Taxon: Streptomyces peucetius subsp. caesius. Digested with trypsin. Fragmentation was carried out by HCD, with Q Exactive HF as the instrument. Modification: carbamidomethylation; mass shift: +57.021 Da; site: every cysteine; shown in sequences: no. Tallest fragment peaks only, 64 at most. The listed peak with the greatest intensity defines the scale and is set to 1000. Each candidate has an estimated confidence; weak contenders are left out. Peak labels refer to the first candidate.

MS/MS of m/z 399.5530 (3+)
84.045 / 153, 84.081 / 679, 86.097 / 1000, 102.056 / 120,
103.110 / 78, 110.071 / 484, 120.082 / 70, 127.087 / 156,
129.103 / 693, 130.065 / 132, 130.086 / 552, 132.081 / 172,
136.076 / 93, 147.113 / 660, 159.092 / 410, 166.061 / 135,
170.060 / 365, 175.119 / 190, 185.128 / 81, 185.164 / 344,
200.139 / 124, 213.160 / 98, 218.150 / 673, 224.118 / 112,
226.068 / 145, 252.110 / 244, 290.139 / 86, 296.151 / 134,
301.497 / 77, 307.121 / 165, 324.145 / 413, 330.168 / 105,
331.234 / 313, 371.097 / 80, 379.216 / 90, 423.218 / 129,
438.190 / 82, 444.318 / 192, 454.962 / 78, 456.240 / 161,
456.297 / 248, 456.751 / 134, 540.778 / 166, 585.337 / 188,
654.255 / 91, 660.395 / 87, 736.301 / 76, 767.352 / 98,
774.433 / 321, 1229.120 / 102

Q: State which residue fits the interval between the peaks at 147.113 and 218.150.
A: The peaks are 71.037 apart, matching alanine (A) with residue mass 71.037.

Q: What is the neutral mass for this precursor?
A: A neutral mass of 1195.637 Da follows from (m/z − 1.00728) × 3.

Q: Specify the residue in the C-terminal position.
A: K = lysine.

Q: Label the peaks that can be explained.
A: 147.113 is y1+ +K | 218.150 is y2+ +A | 331.234 is y3+ +L | 444.318 is y4+ +L | 660.395 is y6+ +SE | 774.433 is y7+ +N | 423.218 is b3+ +VWH | 129.103 is y1-H2O+ | 130.086 is y1-NH3+ | 200.139 is y2-H2O+ | 540.778 is y9-NH3++ | 736.301 is b6-NH3+ | 185.128 is internal-LA | 252.110 is internal-HN | 296.151 is internal-WH-CO | 324.145 is internal-WH | 330.168 is internal-SEL | 438.190 is internal-WHN | 84.045 is immonium E-H2O | 84.081 is immonium K-NH3 | 86.097 is immonium L/I | 102.056 is immonium E | 110.071 is immonium H | 159.092 is immonium W

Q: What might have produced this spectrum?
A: VWHNSELLAK (very high, 99%)